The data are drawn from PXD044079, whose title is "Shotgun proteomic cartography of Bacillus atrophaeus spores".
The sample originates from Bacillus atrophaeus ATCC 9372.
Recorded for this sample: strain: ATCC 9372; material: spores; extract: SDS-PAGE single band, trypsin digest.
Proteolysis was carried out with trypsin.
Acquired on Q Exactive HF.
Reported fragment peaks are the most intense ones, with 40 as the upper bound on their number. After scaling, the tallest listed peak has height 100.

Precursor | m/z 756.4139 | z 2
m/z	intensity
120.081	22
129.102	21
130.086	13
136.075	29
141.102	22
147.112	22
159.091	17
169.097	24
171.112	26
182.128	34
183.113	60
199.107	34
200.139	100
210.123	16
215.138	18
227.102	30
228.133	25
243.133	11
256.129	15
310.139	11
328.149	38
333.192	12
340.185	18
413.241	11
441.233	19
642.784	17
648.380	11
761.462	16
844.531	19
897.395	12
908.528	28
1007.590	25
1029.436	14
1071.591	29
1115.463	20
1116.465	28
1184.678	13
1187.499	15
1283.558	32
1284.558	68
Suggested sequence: TPELYFIM[+15.9949]LGAIK (0.99)
Molecular formula: C72H114N14O19S; Precursor mass error: +1.8 ppm; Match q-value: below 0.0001; From protein: acetate--CoA ligase (BATR1942_12650, A0ABM5M020); Position in protein: 109-121
Peak annotations: immonium F 120.081, y(1)-H2O 129.102, y(1)-NH3 130.086, immonium Y 136.075, y(1) 147.112, a(2) 171.112, b(2) 199.107, b(3)-H2O 310.139, b(3) 328.149, int PEL 340.185, a(4) 413.241, b(4) 441.233, y(6) 648.380, y(7) 761.462, y(8)-CH4SO 844.531, y(8) 908.528, y(9)-CH4SO 1007.590, y(9) 1071.591, y(10) 1184.678